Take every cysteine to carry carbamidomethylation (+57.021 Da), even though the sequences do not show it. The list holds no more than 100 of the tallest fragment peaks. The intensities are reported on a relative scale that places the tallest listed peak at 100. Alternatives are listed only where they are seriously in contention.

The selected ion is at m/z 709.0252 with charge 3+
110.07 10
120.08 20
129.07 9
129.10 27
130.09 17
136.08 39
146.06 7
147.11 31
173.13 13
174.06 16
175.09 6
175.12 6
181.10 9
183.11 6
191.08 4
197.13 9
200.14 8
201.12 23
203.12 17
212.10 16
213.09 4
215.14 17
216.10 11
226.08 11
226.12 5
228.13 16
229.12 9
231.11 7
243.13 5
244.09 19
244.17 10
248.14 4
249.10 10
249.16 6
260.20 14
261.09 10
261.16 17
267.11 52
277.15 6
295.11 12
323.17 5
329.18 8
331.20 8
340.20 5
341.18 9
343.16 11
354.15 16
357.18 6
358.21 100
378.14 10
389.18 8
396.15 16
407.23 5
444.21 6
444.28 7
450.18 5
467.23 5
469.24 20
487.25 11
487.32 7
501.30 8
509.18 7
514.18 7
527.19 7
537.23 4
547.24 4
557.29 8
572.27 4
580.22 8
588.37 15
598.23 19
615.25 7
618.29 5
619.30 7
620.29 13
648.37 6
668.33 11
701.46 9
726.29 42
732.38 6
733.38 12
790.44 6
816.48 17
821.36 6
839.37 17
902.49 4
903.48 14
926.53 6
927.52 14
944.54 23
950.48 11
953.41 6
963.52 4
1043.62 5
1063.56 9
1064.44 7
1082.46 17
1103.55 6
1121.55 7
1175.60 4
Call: EHEMAQINEVQDITNIIK
Match probability: 99%
Mods: none; Bonds covered: 14 of 17; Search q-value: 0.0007; Organism: Spodoptera frugiperda
Fragment assignments:
147.11,y1
260.20,y2
487.32,y4
244.17,y4++
588.37,y5
701.46,y6
816.48,y7
944.54,y8
1043.62,y9
396.15,b3
527.19,b4
598.23,b5
726.29,b6
839.37,b7
953.41,b8
1082.46,b9
129.10,y1-H2O
130.09,y1-NH3
926.53,y8-H2O
927.52,y8-NH3
249.10,b2-H2O
378.14,b3-H2O
509.18,b4-H2O
580.22,b5-H2O
821.36,b7-H2O
1064.44,b9-H2O
329.18,ITN internal
343.16,NEV internal
357.18,INE internal
444.21,DITN internal
110.07,H immonium

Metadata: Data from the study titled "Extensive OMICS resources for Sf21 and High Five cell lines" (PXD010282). The study covers Spodoptera frugiperda and Trichoplusia ni. Sample conditions: strain: Sf21; material: cells; extract: tryptic peptides, high pH reversed-phase prefractionated; method: MaxQuant Andromeda peak list, HCD FTMS. Digested with trypsin. Fragment m/z values are singly charged equivalents where a charge could be assigned, and as recorded otherwise.